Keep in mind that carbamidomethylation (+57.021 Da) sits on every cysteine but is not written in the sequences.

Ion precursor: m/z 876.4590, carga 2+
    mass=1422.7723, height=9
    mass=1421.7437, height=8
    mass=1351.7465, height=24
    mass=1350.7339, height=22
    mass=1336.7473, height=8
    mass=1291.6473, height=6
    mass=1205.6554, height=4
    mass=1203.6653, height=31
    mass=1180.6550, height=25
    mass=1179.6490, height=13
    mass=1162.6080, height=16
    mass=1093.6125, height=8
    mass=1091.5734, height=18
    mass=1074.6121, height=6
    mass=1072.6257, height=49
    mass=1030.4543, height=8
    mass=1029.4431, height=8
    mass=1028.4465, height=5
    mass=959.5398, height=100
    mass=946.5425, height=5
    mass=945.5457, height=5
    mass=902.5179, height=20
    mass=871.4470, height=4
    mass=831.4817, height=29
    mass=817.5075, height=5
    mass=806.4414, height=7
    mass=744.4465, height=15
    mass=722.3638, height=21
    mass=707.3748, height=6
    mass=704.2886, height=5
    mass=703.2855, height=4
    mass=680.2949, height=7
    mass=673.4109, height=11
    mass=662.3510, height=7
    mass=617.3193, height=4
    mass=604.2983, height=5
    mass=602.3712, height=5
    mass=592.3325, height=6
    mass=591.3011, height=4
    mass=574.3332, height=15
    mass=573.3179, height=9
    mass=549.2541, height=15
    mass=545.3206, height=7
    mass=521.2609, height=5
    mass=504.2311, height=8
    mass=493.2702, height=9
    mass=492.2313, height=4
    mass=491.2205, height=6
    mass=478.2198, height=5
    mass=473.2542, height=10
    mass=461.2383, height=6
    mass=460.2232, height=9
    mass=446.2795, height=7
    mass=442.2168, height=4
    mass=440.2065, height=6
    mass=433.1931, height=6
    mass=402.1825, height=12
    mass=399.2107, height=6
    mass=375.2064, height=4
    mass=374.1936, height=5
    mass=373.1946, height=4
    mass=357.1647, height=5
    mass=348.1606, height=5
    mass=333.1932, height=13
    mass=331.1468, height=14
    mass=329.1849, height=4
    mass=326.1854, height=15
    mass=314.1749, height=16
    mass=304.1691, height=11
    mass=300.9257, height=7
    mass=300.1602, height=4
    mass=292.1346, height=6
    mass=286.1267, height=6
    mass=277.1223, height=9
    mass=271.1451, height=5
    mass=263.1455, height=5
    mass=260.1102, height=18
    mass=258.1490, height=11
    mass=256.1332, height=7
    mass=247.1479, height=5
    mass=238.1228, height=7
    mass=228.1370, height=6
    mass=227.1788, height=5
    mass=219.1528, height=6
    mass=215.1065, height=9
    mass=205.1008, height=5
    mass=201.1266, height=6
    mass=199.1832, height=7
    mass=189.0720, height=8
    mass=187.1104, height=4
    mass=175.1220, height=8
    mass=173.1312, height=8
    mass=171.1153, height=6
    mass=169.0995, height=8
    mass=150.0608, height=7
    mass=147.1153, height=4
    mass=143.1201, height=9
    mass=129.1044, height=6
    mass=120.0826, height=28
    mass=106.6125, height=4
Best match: GMAAAFMLGASAVQLGTR (confidence 99%)
Molecular formula: C75H126N22O22S2
Theoretical neutral mass: 1750.8858 Da
Matched intensity: 48%
Cleavages seen: 15 of 17
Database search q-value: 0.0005
Measured neutral mass: 1750.903 Da
Peaks accounted for:
959.5398 y10
1072.6257 y11
1203.6653 y12
831.4817 y8
120.0826 imm. F
1351.7465 y13 M+1
1350.7339 y13
902.5179 y9
260.1102 b3
549.2541 b6
574.3332 y5
744.4465 y7
331.1468 b4
333.1932 y3
402.1825 b5
258.1490 internal SAV
673.4109 y6
143.1201 internal LG-CO
189.0720 b2
175.1220 y1
680.2949 b7
446.2795 y4
228.1370 internal VQ
171.1153 internal LG
521.2609 a6
374.1936 a5
373.1946 internal MLGA
329.1849 internal LGAS

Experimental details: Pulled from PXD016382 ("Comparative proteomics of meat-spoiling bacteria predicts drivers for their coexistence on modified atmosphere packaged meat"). Sample details: material: bacterial cells; medium: meat simulation medium; time: exponential growth phase. The protease used was trypsin. Fragment spectra were generated by HCD and measured on Q Exactive HF-X.